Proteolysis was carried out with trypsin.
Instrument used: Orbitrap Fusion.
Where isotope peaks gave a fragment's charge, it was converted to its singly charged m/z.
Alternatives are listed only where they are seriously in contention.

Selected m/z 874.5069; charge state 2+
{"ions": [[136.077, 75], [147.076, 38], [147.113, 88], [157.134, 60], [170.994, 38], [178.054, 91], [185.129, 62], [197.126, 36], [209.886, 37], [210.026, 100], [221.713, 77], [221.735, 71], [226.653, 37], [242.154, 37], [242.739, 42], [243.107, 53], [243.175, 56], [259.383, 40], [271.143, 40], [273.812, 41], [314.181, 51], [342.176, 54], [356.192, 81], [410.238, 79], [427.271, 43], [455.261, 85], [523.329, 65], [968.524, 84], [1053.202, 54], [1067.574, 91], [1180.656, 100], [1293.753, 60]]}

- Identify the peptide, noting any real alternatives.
  LAGNVLLVHETLNQVK
Match probability: 99%

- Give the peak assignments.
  {"y1": 147.11, "y8": 968.52, "y9": 1067.57, "y10": 1180.66, "y11": 1293.75, "b2": 185.13, "b3": 242.15, "b4": 356.19, "b5": 455.26, "a2": 157.13, "int(AGN)": 243.11, "int(GNV)": 271.14, "int(NQV)": 342.18}